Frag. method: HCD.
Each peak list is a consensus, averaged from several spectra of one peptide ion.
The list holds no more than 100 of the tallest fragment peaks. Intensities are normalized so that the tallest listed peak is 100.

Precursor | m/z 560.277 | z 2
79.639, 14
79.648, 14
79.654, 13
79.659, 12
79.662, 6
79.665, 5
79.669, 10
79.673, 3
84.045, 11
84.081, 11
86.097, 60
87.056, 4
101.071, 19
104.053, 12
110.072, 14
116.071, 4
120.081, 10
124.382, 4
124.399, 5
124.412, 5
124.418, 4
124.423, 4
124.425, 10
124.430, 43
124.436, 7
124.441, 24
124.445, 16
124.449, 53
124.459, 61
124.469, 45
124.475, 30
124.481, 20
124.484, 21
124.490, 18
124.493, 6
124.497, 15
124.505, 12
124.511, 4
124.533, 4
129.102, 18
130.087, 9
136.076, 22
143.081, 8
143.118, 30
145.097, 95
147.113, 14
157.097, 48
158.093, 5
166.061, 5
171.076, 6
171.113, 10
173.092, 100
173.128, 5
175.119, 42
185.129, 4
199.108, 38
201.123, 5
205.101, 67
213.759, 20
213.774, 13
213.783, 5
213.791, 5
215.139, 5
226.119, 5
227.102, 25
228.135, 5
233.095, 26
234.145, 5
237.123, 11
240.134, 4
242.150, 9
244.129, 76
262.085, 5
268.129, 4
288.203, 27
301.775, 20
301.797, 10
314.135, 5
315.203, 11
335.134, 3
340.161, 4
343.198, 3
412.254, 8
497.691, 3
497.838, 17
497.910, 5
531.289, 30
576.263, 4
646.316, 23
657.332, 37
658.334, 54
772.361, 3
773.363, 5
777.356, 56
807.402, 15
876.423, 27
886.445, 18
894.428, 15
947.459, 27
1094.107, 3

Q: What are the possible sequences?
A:
  TAAVMDNIER - almost certain

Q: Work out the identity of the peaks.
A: 84.045 [imm E-H2O], 86.097 [imm L/I], 87.056 [imm N], 104.053 [imm M], 145.097 [a2], 158.093 [y1-NH3], 173.092 [b2], 175.119 [y1], 226.119 [b3-H2O], 242.150 [int(AAV)], 244.129 [b3], 315.203 [a4], 343.198 [b4], 531.289 [y4], 646.316 [y5], 777.356 [y6], 876.423 [y7], 947.459 [y8]